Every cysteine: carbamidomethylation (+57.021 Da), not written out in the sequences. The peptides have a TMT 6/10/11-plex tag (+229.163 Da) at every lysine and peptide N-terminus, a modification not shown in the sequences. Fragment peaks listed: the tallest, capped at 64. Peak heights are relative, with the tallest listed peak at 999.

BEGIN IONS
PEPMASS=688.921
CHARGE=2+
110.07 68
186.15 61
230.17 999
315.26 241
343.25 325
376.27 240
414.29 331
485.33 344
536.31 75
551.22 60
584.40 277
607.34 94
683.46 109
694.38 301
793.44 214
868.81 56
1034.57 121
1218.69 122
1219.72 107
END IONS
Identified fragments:
376.27: y1 +K
536.31: y2 +C
607.34: y3 +A
694.38: y4 +S
793.44: y5 +V
1034.57: y8 +AAV
343.25: b1 +L
414.29: b2 +A
485.33: b3 +A
584.40: b4 +V
683.46: b5 +V
315.26: a1
230.17: cleaved tag
ID: LAAVVSACK (99%)
PTMs: only the fixed ones; Matched intensity: 89%; Protein: DNA-dependent protein kinase catalytic subunit (PRKDC, P78527)

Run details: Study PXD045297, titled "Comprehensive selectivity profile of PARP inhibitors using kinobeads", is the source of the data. Species: Homo sapiens. Sample conditions: material: lysate mix of HEK293, K-562, HepG2 cells and placenta; method: kinobeads pull-down, TMT labelled. Cleavage enzyme: trypsin.